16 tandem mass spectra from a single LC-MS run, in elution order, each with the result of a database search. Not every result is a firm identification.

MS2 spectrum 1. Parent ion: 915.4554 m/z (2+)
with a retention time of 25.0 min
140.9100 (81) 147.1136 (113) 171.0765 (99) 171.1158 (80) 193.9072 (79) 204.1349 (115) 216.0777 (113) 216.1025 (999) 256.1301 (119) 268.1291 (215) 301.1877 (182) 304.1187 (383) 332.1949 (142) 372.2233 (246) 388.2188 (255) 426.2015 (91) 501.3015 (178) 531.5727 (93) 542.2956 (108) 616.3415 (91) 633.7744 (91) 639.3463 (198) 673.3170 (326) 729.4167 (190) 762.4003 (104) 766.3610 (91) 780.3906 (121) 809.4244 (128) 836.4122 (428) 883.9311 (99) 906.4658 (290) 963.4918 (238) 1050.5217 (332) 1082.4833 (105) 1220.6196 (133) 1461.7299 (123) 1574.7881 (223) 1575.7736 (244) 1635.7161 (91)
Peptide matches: {"TGPP[Oxidation]GPSGISGPP[Oxidation]GPP[Oxidation]GPAGK": 0.70, "TGPP[Oxidation]GPSGISGPP[Oxidation]GPPGP[Oxidation]AGK": 0.05}
These differ only in where the modification sits.
Ions assigned (top candidate): y1 at 147.1136 | y2 at 204.1349 | y4 at 372.2233 | y6 at 542.2956 | y7 at 639.3463 | y9 at 809.4244 | y10 at 906.4658 | y11 at 963.4918 | y12 at 1050.5217 | y14 at 1220.6196 | y17 at 1461.7299 | y18 at 1574.7881 | y19^2 at 836.4122 | b3 at 256.1301 | b5 at 426.2015 | b9 at 780.3906 | internal P[Oxidation]G at 171.0765 | internal GPP[Oxidation] at 268.1291

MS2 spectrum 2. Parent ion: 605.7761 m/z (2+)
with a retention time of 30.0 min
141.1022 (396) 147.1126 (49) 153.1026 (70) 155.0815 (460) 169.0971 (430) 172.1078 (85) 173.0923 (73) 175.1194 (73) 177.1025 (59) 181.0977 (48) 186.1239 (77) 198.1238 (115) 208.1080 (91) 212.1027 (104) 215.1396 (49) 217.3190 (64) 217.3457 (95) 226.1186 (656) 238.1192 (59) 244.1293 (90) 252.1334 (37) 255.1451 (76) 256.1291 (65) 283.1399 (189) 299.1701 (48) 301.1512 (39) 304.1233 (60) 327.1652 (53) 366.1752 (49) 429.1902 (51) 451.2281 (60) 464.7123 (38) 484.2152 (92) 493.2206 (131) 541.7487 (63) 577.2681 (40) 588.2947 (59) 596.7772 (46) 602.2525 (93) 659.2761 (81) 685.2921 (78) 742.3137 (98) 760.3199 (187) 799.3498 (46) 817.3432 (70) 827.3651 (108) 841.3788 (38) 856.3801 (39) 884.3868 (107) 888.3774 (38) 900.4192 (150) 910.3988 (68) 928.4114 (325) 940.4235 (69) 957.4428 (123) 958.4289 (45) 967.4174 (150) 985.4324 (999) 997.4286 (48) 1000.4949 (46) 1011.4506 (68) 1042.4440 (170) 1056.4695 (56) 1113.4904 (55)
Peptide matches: {"APSQESDSHPR": 0.50}
Ions assigned: y1 at 175.1194 | y7 at 827.3651 | b2 at 169.0971 | b3 at 256.1291 | y2-17 at 255.1451 | b3-18 at 238.1192 | b4-18 at 366.1752 | a2 at 141.1022

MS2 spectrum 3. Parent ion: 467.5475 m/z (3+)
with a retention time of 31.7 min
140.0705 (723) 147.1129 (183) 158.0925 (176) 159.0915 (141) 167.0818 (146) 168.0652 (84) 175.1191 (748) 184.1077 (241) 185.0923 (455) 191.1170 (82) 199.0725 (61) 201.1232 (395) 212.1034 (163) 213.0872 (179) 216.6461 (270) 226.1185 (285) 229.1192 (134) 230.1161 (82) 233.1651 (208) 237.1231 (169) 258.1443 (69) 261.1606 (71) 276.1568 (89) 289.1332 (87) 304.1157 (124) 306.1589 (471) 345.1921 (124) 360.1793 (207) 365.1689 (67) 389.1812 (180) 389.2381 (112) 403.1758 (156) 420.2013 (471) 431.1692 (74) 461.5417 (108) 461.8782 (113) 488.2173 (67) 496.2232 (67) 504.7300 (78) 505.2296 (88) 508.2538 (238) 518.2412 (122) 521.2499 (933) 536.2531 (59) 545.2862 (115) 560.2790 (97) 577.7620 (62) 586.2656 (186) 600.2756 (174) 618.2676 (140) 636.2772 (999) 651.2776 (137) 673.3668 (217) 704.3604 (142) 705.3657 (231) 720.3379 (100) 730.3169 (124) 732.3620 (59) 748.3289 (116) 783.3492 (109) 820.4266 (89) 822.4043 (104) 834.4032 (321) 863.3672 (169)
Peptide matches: {"QTYD[Dehydrated]KFDTNMR": 0.90}
Formula: C60H89N17O20S
Calculated monoisotopic mass: 1399.6190 Da
Ions assigned: y1 at 175.1191 | y2 at 306.1589 | y3 at 420.2013 | y4 at 521.2499 | y5 at 636.2772 | y6 at 783.3492 | y8^2 at 504.7300 | y9^2 at 586.2656 | b2 at 230.1161 | y1-17 at 158.0925 | y2-17 at 289.1332 | y3-17 at 403.1758 | y5-18 at 618.2676 | y8-17^2 at 496.2232 | b2-18 at 212.1034 | b2-17 at 213.0872 | b5-18 at 600.2756 | b6-17 at 748.3289 | b7-17 at 863.3672 | precursor-18^3 at 461.5417 | precursor-17^3 at 461.8782 | internal D[Dehydrated]K at 226.1185 | internal YD[Dehydrated]K at 389.1812 | internal D[Dehydrated]KFD at 488.2173 | internal YD[Dehydrated]KF at 536.2531 | y8^2 iso1 at 505.2296

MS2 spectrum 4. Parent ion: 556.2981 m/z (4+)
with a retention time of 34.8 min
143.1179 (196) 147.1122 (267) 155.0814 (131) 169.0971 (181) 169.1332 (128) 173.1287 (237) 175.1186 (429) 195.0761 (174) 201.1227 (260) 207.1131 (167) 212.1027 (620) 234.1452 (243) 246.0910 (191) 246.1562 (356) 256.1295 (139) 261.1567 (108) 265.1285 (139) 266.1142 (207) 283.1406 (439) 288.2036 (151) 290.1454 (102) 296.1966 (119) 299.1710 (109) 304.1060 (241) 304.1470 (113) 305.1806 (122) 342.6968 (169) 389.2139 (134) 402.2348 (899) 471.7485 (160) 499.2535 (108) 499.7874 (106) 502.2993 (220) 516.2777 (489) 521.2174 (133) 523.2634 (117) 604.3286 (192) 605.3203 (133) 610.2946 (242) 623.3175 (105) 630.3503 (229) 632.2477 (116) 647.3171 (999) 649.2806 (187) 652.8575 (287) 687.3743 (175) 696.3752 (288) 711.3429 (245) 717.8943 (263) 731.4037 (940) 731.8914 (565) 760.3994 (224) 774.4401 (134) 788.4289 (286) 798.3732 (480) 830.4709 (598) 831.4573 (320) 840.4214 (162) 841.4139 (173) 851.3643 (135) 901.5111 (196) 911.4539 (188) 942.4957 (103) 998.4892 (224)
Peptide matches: {"PSNPIRRPISADSAIMNPASK": 0.85}
Formula: C94H160N30O30S
Calculated monoisotopic mass: 2221.1637 Da
Protein's organism: Bos taurus
Ions assigned: y1 at 147.1122 | y2 at 234.1452 | y3 at 305.1806 | y4 at 402.2348 | y5 at 516.2777 | y6 at 647.3171 | y7 at 760.3994 | b12^2 at 652.8575 | b13^2 at 696.3752 | b14^2 at 731.8914 | b15^2 at 788.4289 | y5-17 at 499.2535 | b13-18^2 at 687.3743 | internal PAS at 256.1295 | internal NPA at 283.1406

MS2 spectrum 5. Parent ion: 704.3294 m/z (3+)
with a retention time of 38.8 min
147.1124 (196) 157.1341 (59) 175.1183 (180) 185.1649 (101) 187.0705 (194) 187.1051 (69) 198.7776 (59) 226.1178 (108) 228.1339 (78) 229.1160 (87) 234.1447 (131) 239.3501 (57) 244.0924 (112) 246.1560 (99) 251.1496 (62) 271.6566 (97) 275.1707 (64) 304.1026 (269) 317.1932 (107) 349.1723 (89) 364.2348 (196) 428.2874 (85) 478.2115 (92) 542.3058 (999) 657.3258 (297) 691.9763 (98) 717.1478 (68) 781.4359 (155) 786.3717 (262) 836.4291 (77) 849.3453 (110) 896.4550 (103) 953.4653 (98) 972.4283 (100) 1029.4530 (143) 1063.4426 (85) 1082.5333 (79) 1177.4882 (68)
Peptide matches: {"ILHVNGFN[Deamidated]GEGGEEDPQAAR": 0.90, "ILHVN[Deamidated]GFNGEGGEEDPQAAR": 0.05}
These differ only in where the modification sits.
Formula: C89H135N27O33
Calculated monoisotopic mass: 2109.9716 Da
Protein's organism: Bos taurus
Ions assigned (top candidate): y1 at 175.1183 | y2 at 246.1560 | y3 at 317.1932 | y5 at 542.3058 | y5^2 at 271.6566 | y6 at 657.3258 | y7 at 786.3717 | y9 at 972.4283 | y10 at 1029.4530 | b3 at 364.2348 | b7 at 781.4359 | b8 at 896.4550 | b9 at 953.4653 | b10 at 1082.5333 | y9-17^2 at 478.2115 | internal GE at 187.0705 | internal PQ at 226.1178 | internal GEG at 244.0924 | internal LH at 251.1496

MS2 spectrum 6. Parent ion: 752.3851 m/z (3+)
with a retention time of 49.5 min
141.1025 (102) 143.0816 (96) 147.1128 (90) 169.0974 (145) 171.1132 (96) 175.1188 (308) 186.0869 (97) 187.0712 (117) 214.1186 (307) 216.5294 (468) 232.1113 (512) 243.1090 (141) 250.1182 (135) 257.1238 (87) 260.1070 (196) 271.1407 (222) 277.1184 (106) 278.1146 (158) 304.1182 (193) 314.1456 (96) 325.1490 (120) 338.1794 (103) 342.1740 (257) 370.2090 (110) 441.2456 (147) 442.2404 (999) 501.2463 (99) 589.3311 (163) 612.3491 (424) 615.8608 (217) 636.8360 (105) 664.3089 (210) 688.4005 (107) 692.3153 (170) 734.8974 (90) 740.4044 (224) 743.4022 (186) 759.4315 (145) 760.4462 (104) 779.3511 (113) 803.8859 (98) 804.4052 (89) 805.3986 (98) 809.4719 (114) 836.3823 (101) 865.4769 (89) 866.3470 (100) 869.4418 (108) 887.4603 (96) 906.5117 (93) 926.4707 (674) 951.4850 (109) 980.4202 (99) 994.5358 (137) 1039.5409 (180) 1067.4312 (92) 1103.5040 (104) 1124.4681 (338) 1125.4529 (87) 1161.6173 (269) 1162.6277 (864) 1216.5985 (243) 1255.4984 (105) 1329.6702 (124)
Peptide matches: {"GAQGPP[Oxidation]GPTGPP[Oxidation]GLIGEQGIP[Oxidation]GPR": 0.25}
Ions assigned: y1 at 175.1188 | y4 at 442.2404 | y6 at 612.3491 | y7 at 740.4044 | y8 at 869.4418 | y9 at 926.4707 | y10 at 1039.5409 | b3 at 257.1238 | b4 at 314.1456 | b10 at 836.3823 | b13 at 1103.5040 | b14 at 1216.5985 | b15 at 1329.6702 | internal GPP[Oxidation]G at 325.1490

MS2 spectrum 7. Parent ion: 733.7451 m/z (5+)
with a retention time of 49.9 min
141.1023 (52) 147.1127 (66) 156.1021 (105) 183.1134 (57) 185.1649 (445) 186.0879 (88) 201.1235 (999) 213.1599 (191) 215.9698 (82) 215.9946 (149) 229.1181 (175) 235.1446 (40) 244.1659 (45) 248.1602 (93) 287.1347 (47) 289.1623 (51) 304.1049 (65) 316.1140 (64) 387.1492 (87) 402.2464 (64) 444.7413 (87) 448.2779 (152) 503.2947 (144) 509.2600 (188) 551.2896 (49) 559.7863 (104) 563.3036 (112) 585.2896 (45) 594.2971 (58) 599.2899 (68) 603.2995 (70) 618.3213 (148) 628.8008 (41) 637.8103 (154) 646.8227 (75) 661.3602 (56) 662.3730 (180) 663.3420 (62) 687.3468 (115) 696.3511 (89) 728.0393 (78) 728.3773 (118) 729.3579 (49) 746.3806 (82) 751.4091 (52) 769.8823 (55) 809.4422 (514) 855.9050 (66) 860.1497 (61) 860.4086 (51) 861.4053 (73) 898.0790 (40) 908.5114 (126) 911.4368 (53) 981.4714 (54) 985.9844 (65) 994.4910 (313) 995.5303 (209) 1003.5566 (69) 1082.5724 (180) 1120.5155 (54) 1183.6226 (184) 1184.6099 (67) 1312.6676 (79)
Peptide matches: {"DIANTPHELYRN[Deamidated]NYATMRPDSTEIDQDTINR": 0.40, "DIAN[Deamidated]TPHELYRNNYATMRPDSTEIDQDTINR": 0.30, "DIANTPHELYRNNYATMRPDSTEIDQDTINR isolated at M+1": 0.10, "DIANTPHELYRNN[Deamidated]YATMRPDSTEIDQDTINR": 0.10}
The extra dalton could be deamidation or an isotope peak.
Protein's organism: Bos taurus
Ions assigned (top candidate): y2 at 289.1623 | y3 at 402.2464 | y4 at 503.2947 | y5 at 618.3213 | y6 at 746.3806 | y7 at 861.4053 | y19^2 at 1120.5155 | b2 at 229.1181 | y6-17 at 729.3579 | b11-18^2 at 646.8227 | a2 at 201.1235 | internal ANT at 287.1347

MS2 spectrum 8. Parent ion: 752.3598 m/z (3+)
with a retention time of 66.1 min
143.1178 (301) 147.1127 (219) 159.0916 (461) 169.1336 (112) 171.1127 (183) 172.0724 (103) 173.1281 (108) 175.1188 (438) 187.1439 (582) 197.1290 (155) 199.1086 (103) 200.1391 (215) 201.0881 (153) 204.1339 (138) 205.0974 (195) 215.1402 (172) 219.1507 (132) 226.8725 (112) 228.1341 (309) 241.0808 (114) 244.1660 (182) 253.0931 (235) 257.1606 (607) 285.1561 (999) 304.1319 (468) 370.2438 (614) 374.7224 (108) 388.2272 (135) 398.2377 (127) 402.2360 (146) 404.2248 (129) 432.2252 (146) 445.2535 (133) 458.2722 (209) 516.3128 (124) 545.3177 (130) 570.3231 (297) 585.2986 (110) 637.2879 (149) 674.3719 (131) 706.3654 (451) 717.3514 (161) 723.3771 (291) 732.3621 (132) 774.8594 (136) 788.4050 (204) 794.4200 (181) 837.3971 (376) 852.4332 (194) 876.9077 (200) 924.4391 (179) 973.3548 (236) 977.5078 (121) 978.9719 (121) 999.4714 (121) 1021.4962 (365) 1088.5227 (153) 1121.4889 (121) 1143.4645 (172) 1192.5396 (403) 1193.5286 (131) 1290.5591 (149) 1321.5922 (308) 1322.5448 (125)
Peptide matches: {"IGGGIGFGGLEAM[Carbamidomethyl]NSMGGFGGVGR": 0.20, "IGGGIGFGGLE[Carbamidomethyl]AMNSMGGFGGVGR": 0.05}
These differ only in where the modification sits.
Ions assigned (top candidate): y1 at 175.1188 | y4 at 388.2272 | y5 at 445.2535 | y8 at 706.3654 | y9 at 837.3971 | y10 at 924.4391 | b2 at 171.1127 | b3 at 228.1341 | b4 at 285.1561 | b5 at 398.2377 | a2 at 143.1178 | a3 at 200.1391 | a4 at 257.1606 | a5 at 370.2438 | internal GGG at 172.0724

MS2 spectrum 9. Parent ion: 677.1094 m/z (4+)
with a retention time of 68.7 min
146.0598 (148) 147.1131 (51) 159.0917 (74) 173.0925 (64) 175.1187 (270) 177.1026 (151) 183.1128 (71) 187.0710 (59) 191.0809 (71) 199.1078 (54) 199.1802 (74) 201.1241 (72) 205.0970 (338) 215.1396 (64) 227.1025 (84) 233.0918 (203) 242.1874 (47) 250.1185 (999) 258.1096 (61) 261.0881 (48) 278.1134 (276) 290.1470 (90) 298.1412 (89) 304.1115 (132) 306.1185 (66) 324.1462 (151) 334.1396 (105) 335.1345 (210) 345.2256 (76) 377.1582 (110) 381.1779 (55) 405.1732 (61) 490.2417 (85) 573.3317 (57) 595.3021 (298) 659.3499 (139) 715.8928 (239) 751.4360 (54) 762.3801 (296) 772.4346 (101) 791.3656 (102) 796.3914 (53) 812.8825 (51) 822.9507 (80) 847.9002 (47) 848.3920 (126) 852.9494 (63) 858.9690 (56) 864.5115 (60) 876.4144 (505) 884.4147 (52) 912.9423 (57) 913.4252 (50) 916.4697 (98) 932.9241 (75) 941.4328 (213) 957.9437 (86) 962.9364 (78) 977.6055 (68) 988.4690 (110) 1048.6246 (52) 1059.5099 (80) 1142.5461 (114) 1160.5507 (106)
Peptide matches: {"EVRETFPEATIIKPAEIFGREDR isolated at M+2": 0.90}
Formula: C120H191N33O38
Calculated monoisotopic mass: 2702.4028 Da
Protein's organism: Bos taurus
Ions assigned: y1 at 175.1187 | y2 at 290.1470 | y10^2 at 595.3021 | y11^2 at 659.3499 | y12^2 at 715.8928 | y13^2 at 772.4346 | y14^2 at 822.9507 | b6 at 762.3801 | b8 at 988.4690 | b9 at 1059.5099 | b10 at 1160.5507 | b10-18 at 1142.5461 | a2 at 201.1241 | internal PEA at 298.1412 | internal FGRE at 490.2417

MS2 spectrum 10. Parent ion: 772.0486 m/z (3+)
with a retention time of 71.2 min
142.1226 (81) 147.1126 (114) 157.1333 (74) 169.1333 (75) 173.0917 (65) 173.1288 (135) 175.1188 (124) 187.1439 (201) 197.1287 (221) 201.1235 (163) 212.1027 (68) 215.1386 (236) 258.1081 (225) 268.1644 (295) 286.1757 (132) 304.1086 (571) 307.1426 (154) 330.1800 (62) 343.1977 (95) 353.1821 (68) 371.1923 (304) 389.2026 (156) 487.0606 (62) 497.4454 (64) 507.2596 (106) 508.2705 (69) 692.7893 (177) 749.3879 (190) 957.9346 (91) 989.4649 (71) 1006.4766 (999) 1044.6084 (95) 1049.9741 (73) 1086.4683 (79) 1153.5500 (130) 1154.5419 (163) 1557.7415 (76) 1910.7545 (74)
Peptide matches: {"ITALEDISTEDADRLYSLC[Carbamidomethyl]K isolated at M+1": 0.90}
Formula: C98H161N25O37S
Calculated monoisotopic mass: 2312.1206 Da
Protein's organism: Bos taurus
Ions assigned: y1 at 147.1126 | y2 at 307.1426 | y4 at 507.2596 | y16^2 at 957.9346 | b2 at 215.1386 | b3 at 286.1757 | b2-18 at 197.1287 | b3-18 at 268.1644 | a2 at 187.1439

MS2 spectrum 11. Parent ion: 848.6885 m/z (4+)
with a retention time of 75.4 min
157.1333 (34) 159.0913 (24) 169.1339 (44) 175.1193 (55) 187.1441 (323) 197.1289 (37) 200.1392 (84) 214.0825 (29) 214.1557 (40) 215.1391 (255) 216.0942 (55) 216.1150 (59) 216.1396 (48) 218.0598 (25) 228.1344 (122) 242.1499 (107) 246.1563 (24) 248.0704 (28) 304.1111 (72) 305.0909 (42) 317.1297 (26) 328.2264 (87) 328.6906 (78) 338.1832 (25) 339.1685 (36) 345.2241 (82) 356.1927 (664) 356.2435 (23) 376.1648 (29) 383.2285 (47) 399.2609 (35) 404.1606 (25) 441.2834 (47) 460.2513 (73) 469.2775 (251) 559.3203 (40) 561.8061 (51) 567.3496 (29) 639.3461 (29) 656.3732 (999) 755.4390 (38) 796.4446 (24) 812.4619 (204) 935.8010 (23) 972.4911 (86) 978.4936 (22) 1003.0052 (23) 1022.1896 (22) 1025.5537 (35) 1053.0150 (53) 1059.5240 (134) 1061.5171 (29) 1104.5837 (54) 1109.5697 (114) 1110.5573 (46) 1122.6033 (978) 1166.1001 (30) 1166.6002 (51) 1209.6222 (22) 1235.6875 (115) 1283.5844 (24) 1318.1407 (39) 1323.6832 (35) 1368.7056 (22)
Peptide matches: {"TLLASVGAAC[Carbamidomethyl]HSDLGDRPSPVLLSC[Carbamidomethyl]GVPVDVAR isolated at M+2": 0.99}
Formula: C144H241N43O47S2
Calculated monoisotopic mass: 3388.7231 Da
Protein's organism: Bos taurus
Ions assigned: y1 at 175.1193 | y2 at 246.1563 | y3 at 345.2241 | y4 at 460.2513 | y5 at 559.3203 | y6 at 656.3732 | y6^2 at 328.6906 | y7 at 755.4390 | y8 at 812.4619 | y9 at 972.4911 | y10 at 1059.5240 | y27^3 at 935.8010 | b2 at 215.1391 | b3 at 328.2264 | b4 at 399.2609 | b21^2 at 1053.0150 | b22^2 at 1109.5697 | b23^2 at 1166.1001 | b24^2 at 1209.6222 | b26^2 at 1318.1407 | y6-17 at 639.3461 | b2-18 at 197.1289 | b6-18 at 567.3496 | a2 at 187.1441 | internal C[Carbamidomethyl]G at 218.0598 | internal VGA at 228.1344 | internal SC[Carbamidomethyl] at 248.0704 | internal SC[Carbamidomethyl]G at 305.0909 | internal C[Carbamidomethyl]GV at 317.1297 | internal SC[Carbamidomethyl]GV at 404.1606 | b23^2 iso1 at 1166.6002

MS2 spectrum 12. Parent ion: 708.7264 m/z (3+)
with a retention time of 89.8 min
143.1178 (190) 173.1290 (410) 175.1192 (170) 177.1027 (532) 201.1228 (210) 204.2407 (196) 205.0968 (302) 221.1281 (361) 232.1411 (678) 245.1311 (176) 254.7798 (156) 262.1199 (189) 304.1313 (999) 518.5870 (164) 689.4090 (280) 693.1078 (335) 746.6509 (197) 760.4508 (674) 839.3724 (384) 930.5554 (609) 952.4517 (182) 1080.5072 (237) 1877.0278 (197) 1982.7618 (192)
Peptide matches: {"SLGNHC[Carbamidomethyl]GLLQLGLATVQTLK isolated at M+1": 0.90}
Formula: C92H159N27O28S
Calculated monoisotopic mass: 2122.1569 Da
Protein's organism: Bos taurus
Ions assigned: y6 at 689.4090 | y7 at 760.4508 | y9 at 930.5554 | b2 at 201.1228 | b8 at 839.3724 | b9 at 952.4517 | b10 at 1080.5072 | a2 at 173.1290

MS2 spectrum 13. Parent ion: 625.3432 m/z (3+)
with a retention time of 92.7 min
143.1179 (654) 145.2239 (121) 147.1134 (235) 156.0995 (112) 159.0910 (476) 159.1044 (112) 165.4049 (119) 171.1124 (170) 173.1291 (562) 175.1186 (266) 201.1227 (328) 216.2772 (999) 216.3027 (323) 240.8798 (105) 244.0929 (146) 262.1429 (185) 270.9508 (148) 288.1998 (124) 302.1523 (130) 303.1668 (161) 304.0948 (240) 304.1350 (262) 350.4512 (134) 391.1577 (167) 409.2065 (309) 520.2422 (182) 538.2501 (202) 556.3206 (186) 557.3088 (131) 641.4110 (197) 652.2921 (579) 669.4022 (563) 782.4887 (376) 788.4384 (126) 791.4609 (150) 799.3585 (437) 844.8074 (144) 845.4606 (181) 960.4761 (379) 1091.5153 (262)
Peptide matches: {"RTQLGLIMDGWNSLIR isolated at M+1": 0.99}
Formula: C82H137N25O23S
Calculated monoisotopic mass: 1872.0040 Da
Protein's organism: Bos taurus
Ions assigned: y1 at 175.1186 | y2 at 288.1998 | y6 at 788.4384 | y7 at 845.4606 | y8 at 960.4761 | y9 at 1091.5153 | b5 at 556.3206 | b6 at 669.4022 | b7 at 782.4887 | a6 at 641.4110 | internal MDG at 304.0948 | immonium W at 159.0910

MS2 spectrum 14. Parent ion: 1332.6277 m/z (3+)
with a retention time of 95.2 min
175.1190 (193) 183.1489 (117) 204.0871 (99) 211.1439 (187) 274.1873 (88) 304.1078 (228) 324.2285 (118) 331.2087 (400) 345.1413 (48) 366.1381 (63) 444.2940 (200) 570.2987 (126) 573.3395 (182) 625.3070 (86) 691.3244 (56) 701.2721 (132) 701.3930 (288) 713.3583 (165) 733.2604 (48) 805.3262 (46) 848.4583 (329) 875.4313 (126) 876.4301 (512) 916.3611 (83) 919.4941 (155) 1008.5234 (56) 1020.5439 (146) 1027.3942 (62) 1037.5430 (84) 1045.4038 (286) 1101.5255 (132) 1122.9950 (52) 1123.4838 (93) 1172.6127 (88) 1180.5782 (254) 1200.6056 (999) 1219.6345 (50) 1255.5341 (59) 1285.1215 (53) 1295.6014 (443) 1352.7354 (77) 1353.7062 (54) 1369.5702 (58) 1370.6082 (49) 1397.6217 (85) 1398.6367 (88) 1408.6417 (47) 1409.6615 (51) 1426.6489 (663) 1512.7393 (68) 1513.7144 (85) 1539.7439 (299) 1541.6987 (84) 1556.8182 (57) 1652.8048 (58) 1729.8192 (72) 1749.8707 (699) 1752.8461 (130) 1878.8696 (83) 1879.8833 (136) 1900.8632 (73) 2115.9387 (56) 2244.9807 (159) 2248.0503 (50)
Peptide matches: {"YGELLHYPQVPGSASEGDSQEPLLMDC[Carbamidomethyl]TAFQELGVR isolated at M+2": 0.99}
Formula: C174H265N45O59S2
Calculated monoisotopic mass: 3992.8561 Da
Protein's organism: Bos taurus
Ions assigned: y1 at 175.1190 | y2 at 274.1873 | y3 at 331.2087 | y4 at 444.2940 | y5 at 573.3395 | y6 at 701.3930 | y7 at 848.4583 | y8 at 919.4941 | y9 at 1020.5439 | y10 at 1180.5782 | y11 at 1295.6014 | y12 at 1426.6489 | y13 at 1539.7439 | y14 at 1652.8048 | y15 at 1749.8707 | y15^2 at 875.4313 | y26^2 at 1397.6217 | b6 at 713.3583 | b7 at 876.4301 | b9 at 1101.5255 | b10 at 1200.6056 | b14 at 1512.7393 | b18 at 1900.8632 | b20 at 2115.9387 | b21 at 2244.9807 | b21^2 at 1122.9950 | y12-18 at 1408.6417 | y20-18 at 2248.0503 | y34-17^2 at 1878.8696 | b26-18^2 at 1398.6367 | a10 at 1172.6127 | internal PL-28 at 183.1489 | internal PL at 211.1439 | internal PLL at 324.2285 | internal SQE at 345.1413

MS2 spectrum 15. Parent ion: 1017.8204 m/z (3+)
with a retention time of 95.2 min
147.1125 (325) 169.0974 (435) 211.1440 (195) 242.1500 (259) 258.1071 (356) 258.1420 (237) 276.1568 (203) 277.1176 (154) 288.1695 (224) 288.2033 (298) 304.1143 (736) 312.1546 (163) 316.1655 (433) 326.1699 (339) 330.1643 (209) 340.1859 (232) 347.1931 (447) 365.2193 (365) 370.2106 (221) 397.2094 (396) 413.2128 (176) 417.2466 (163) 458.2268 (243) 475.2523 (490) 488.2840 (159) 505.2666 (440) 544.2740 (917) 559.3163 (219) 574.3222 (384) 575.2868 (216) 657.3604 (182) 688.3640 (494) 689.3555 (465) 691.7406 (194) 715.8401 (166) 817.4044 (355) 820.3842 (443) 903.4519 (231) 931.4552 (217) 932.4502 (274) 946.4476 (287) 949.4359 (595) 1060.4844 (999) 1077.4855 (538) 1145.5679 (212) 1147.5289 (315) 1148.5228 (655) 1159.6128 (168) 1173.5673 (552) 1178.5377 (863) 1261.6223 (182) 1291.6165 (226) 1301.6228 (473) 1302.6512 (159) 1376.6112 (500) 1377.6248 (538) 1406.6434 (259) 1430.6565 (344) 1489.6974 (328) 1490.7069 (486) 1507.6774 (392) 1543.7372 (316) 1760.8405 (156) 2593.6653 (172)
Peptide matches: {"RSTTELEENLQELTDLTQEMDVQAEK isolated at M+1": 0.99}
Formula: C125H208N34O52S
Calculated monoisotopic mass: 3049.4398 Da
Protein's organism: Bos taurus
Ions assigned: y1 at 147.1125 | y2 at 276.1568 | y3 at 347.1931 | y4 at 475.2523 | y5 at 574.3222 | y6 at 689.3555 | y7 at 820.3842 | y8 at 949.4359 | y9 at 1077.4855 | y10 at 1178.5377 | y11 at 1291.6165 | y12 at 1406.6434 | y13 at 1507.6774 | b5 at 575.2868 | b6 at 688.3640 | b7 at 817.4044 | b8 at 946.4476 | b9 at 1060.4844 | b10 at 1173.5673 | b11 at 1301.6228 | b12 at 1430.6565 | b12^2 at 715.8401 | b13 at 1543.7372 | y2-18 at 258.1420 | y3-17 at 330.1643 | y4-17 at 458.2268 | y13-18 at 1489.6974 | internal LQ at 242.1500 | internal QE at 258.1071 | y13-18 iso1 at 1490.7069

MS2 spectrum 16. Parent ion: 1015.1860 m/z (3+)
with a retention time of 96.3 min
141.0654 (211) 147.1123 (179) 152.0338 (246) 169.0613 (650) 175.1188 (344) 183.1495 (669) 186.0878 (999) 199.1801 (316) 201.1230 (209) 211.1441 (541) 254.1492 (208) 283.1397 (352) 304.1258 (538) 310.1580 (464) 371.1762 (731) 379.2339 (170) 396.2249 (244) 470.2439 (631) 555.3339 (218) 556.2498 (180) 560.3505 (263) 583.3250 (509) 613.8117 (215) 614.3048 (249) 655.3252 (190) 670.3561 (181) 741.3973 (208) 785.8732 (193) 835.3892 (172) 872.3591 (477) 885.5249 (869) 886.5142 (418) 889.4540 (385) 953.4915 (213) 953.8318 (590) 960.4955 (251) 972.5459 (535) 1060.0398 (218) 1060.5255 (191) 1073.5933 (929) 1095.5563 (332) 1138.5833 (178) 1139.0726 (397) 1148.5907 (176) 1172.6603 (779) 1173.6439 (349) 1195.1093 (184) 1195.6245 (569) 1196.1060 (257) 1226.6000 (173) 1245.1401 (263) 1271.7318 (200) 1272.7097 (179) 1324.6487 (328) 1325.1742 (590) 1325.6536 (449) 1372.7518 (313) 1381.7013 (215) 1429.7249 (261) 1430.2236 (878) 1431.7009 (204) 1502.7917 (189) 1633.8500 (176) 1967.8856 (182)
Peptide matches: {"GQPLC[Carbamidomethyl]VLSAMK[Biotin]METVVTSPVEGTVRK": 0.60}
Ions assigned: y1 at 147.1123 | y5 at 560.3505 | y8 at 885.5249 | y9 at 972.5459 | y10 at 1073.5933 | y11 at 1172.6603 | y12 at 1271.7318 | y19^2 at 1138.5833 | y20^2 at 1195.1093 | y22^2 at 1324.6487 | y24^2 at 1429.7249 | y24^3 at 953.4915 | b2 at 186.0878 | b3 at 283.1397 | b4 at 396.2249 | b5 at 556.2498 | b6 at 655.3252 | b2-17 at 169.0613 | internal PLC[Carbamidomethyl] at 371.1762 | internal PLC[Carbamidomethyl]V at 470.2439 | internal PLC[Carbamidomethyl]VL at 583.3250 | internal PLC[Carbamidomethyl]VLS at 670.3561 | y24^3 iso1 at 953.8318

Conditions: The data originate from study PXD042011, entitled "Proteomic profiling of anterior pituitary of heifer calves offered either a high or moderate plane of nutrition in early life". The specimen is from Bos taurus. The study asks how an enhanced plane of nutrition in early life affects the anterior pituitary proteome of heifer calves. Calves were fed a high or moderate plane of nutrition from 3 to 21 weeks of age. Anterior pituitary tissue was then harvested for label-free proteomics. Conditions of this sample: material: anterior pituitary; time: 21 weeks of age. The digest was prepared with trypsin. MS/MS on Q Exactive HF, fragmentation by HCD.